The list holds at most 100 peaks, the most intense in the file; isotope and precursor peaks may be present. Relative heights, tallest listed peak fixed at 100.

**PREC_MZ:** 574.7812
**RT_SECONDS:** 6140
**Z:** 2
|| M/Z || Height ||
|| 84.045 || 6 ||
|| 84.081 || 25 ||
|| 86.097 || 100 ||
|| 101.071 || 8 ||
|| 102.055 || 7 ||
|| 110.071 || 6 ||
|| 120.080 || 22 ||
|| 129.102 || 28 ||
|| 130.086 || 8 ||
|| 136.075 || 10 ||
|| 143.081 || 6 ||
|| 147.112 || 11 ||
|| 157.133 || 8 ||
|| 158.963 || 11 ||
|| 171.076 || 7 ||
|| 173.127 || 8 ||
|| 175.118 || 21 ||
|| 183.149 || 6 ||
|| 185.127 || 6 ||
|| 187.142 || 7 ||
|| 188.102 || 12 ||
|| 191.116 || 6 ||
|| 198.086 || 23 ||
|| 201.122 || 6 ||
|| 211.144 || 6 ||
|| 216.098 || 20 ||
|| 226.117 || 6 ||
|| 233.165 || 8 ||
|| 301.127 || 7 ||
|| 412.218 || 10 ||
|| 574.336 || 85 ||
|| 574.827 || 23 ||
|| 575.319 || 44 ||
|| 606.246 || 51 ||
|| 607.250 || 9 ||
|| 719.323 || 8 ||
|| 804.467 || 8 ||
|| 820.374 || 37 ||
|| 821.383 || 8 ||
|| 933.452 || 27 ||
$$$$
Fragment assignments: 86.097 = immonium L/I, 606.246 = y5, 820.374 = y7, 933.452 = y8, 198.086 = b2-H2O, 175.118 = y1, 216.098 = b2, 188.102 = a2, 412.218 = b4-H2O, 607.250 = y5 isotope, 719.323 = y6, 821.383 = y7 isotope, 183.149 = internal LP-CO, 211.144 = internal LP
Assignment: NTITLPC(mmts)NAR
Assignment confidence: 0.99
Modifications: methylthio (MMTS) blocking on C7 | Error: +0.0 ppm | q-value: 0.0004 | Protein: tRNA ligase (TRL1, P09880) | Location: 57-66 | Organism: Saccharomyces cerevisiae | Measured neutral mass: 1147.548 Da | Residues whose order the peaks leave open: N1-T2, P6-A9

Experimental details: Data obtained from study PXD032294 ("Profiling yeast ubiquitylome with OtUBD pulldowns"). The sample analysed here came from Saccharomyces cerevisiae. Enzymatic digestion was performed using trypsin. For these measurements the instrument was Q Exactive.